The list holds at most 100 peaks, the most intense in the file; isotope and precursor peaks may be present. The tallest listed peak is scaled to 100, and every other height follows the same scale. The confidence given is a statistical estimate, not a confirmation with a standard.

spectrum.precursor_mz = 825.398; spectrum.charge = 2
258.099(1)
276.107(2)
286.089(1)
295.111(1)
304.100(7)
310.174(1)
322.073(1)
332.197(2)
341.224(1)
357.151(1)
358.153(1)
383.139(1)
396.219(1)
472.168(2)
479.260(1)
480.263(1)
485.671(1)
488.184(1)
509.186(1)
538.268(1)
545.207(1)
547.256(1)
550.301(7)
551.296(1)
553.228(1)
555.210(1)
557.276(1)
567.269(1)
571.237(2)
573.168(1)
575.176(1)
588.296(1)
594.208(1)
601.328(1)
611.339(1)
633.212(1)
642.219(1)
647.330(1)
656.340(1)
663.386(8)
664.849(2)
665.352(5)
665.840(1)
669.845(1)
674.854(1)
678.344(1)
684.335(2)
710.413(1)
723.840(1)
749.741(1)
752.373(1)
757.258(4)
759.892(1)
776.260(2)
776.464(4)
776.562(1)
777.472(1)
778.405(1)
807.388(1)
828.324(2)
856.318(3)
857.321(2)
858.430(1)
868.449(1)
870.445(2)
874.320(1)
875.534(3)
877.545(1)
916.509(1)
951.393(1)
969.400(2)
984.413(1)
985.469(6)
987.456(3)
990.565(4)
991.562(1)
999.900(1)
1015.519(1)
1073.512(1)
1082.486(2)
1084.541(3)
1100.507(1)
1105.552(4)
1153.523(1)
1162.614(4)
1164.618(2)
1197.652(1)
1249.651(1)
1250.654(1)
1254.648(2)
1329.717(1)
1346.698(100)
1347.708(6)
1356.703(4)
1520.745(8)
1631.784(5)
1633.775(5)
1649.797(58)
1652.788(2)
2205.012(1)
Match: EC[Propionamide]PSGDDVLLAFGQK
P(correct): 90%
Calculated mass: 1648.7767 Da
Intensity explained: 76%
Bond coverage: 12 of 14
Protein match: Mitochondrial Carrier (MC) Family (AM587_10004664, W2LUN1)
Protein positions: 176-190
Observed mass: 1648.781 Da
Peak labels:
276.11 → a2
286.09 → b2-H2O
304.10 → b2
332.20 → y3
383.14 → b3-H2O
472.17 → internal PSGDD
479.26 → y4
480.26 → y4 iso1
488.18 → b4
545.21 → b5
550.30 → y5
571.24 → internal PSGDDV
642.22 → b6-H2O
663.39 → y6
664.85 → y13-H2O 2+
665.35 → y13-NH3 2+
752.37 → y14-NH3 2+
757.26 → b7-H2O
776.46 → y7
777.47 → y7 iso1
856.32 → b8-H2O
857.32 → b8-H2O iso1
874.32 → b8
875.53 → y8
969.40 → b9-H2O
990.57 → y9
991.56 → y9 iso1
1082.49 → b10-H2O
1100.51 → b10
1153.52 → b11-H2O
1162.61 → y11
1249.65 → y12
1250.65 → y12 iso1
1346.70 → y13
1347.71 → y13 iso1
1520.75 → y14
1649.80 → prec

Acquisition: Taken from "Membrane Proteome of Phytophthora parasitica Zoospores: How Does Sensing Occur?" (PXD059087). Source species: Phytophthora nicotianae. Experimental condition: material: zoospore flagella membrane fraction; time: zoospore stage; medium: V8 liquid medium, then 2% water agar for 7 days, zoospores released in water; extract: membrane-enriched (Mem-PER), SDS-PAGE gel band in-gel tryptic digest. Digested with trypsin. The mass spectrometer used for acquisition was timsTOF Pro.